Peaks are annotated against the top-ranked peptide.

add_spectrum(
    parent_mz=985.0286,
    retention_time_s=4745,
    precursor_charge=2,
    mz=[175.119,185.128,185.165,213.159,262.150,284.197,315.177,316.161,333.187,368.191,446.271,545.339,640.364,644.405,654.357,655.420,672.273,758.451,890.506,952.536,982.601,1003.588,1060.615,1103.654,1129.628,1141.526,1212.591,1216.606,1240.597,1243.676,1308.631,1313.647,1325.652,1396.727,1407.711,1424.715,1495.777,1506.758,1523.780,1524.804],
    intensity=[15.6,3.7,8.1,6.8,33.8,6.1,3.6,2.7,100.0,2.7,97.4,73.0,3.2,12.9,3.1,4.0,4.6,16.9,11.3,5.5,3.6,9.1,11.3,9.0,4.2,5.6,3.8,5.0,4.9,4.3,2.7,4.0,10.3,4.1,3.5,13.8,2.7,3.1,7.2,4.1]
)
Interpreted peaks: y1 (175.119) | b2 (185.128) | int(IV-CO) (185.165) | int(IV) (213.159) | y2 (262.150) | b3 (284.197) | y3-H2O (315.177) | y3-NH3 (316.161) | y3 (333.187) | y4 (446.271) | y5 (545.339) | b6 (640.364) | y6 (644.405) | y7 (758.451) | b8 (890.506) | b9 (1003.588) | b10 (1060.615) | y11 (1216.606) | b12-NH3 (1308.631) | b12 (1325.652) | a13 (1396.727) | b13 (1424.715) | b14-NH3 (1506.758) | b14 (1523.780)
Peptide call: AIVNELLHLGC[+47.9847]NVVIASR
Estimated confidence: 90%
Calculated mass: 1968.0462 Da; Bond coverage: 14 of 17; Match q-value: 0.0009; Protein: Peroxisomal trans-2-enoyl-CoA reductase (PECR, A0AAA9TJG9); Position in protein: 35-52; Organism: Bos taurus; Precursor neutral mass: 1968.043 Da

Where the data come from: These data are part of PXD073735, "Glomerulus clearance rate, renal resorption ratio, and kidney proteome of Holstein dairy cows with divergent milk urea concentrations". Sample: Bos taurus. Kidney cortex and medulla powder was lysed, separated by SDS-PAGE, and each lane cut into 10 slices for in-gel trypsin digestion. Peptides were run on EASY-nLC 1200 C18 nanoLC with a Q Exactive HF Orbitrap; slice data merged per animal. The sample: strain: German Holstein; material: kidney cortex and medulla; medium: total mixed ration, 15% crude protein. Cleaved with trypsin. Data were collected on Q Exactive HF.